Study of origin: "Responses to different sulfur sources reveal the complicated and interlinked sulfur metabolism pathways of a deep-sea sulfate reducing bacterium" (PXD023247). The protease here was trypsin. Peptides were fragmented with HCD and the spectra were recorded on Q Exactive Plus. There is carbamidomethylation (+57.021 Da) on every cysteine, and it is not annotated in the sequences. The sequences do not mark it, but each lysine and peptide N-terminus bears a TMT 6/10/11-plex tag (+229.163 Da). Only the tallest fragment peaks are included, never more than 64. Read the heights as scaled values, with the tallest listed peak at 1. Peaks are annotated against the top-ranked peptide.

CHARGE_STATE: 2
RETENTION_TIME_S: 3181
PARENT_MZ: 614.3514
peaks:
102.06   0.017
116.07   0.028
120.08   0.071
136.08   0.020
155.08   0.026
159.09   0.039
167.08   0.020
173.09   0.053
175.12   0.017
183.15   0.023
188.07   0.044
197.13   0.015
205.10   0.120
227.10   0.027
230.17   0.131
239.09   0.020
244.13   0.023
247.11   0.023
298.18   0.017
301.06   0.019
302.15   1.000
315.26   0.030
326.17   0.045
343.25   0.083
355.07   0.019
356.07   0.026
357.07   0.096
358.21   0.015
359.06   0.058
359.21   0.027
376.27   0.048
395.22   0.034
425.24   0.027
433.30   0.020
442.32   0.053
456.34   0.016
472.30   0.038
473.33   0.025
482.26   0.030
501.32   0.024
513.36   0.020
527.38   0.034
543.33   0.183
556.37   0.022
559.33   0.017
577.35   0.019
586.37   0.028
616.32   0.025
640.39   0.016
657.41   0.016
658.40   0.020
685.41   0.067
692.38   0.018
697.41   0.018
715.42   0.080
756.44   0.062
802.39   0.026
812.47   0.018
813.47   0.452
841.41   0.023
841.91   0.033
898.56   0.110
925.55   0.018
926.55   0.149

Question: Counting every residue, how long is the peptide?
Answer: It has 9 residues.

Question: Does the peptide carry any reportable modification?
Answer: Modifications to report: none.

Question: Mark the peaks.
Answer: 102.06 [imm(E)] | 159.09 [imm(W)] | 205.10 [y1] | 230.17 [cleaved tag] | 302.15 [y2] | 315.26 [a1] | 343.25 [b1] | 442.32 [b2] | 556.37 [b3] | 657.41 [a4] | 685.41 [b4] | 756.44 [b5] | 813.47 [b6] | 898.56 [a7] | 926.55 [b7]

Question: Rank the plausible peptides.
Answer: IVNEAGIPW
Conf.: 99%

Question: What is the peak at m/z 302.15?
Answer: It is y2 at m/z 302.15: the last 2 residues (PW), charge 1+.

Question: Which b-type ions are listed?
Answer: b1, b2, b3, b4, b5, b6 and b7.

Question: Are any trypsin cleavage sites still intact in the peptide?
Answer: Zero missed sites.

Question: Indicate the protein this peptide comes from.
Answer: M18 family aminopeptidase (E8L03_10840, A0ABX6NFK7), residues 404 to 412 (other genes whose proteins hold it: 1).